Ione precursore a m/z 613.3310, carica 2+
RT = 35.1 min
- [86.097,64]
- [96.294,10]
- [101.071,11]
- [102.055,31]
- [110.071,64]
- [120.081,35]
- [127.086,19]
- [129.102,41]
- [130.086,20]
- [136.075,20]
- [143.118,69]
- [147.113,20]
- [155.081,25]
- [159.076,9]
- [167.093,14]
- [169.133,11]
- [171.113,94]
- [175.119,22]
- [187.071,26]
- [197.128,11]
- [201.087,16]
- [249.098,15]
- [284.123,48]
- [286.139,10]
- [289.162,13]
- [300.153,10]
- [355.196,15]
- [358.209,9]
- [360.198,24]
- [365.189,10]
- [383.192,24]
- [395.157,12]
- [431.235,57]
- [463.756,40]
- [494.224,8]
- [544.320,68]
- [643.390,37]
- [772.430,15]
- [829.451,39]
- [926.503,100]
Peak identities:
86.097  immonium L/I
102.055  immonium E
127.086  int. PG-CO
143.118  a2
155.081  int. PG
159.076  int. GE-CO
171.113  b2
175.119  y1
187.071  int. GE
201.087  int. AE
284.123  int. EPG
286.139  int. GEV
289.162  y3
300.153  b3
360.198  y4
383.192  int. PGEV
431.235  y5
463.756  y10++
544.320  y6
643.390  y7
772.430  y8
829.451  y9
926.503  y10
Candidate: VAEPGEVLAAGGR
P(correct): 99%
Precursor mass error: +1.0 ppm | Matched intensity: 73% | Backbone bonds with an ion: 10 of 12 | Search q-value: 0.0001 | Protein match: Uncharacterized protein YhiI (yhiI, P37626) | Location: 226-238 | Observed mass: 1224.647 Da

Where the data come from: Taxonomy: Escherichia coli. The digestion used trypsin. These are HCD spectra acquired on Q Exactive.